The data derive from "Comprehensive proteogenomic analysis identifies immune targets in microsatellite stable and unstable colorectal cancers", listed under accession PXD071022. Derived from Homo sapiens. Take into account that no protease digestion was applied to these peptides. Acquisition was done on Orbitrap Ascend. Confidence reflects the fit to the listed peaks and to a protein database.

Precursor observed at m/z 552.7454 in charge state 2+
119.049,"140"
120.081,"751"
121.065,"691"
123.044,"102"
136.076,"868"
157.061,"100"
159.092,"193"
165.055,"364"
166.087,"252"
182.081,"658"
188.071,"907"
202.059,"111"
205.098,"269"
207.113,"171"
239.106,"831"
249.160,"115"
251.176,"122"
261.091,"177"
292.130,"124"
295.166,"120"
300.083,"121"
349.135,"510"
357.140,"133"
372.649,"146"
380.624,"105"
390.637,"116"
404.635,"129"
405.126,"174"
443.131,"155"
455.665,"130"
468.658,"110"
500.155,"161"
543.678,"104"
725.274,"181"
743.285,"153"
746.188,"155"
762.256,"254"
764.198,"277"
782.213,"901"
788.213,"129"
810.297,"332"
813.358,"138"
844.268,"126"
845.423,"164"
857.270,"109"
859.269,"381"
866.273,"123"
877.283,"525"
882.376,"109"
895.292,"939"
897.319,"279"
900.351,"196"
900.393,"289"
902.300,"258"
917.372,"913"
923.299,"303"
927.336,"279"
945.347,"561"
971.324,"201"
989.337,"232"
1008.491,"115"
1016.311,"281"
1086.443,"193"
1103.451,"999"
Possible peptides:
* KSFMDFGSW (90%)
PTMs: none
Elemental formula: C52H69N11O14S
Explained intensity: 10%
Bonds covered: 2 of 8
Protein match: Tuftelin-interacting protein 11 (TFIP11, Q9UBB9)
Residues: 137-145
Peak identities:
imm(F) 120.081
imm(W) 159.092
y(1) 205.098
y(2) 292.130
b(7) 813.358
b(8)-H2O 882.376
b(8) 900.393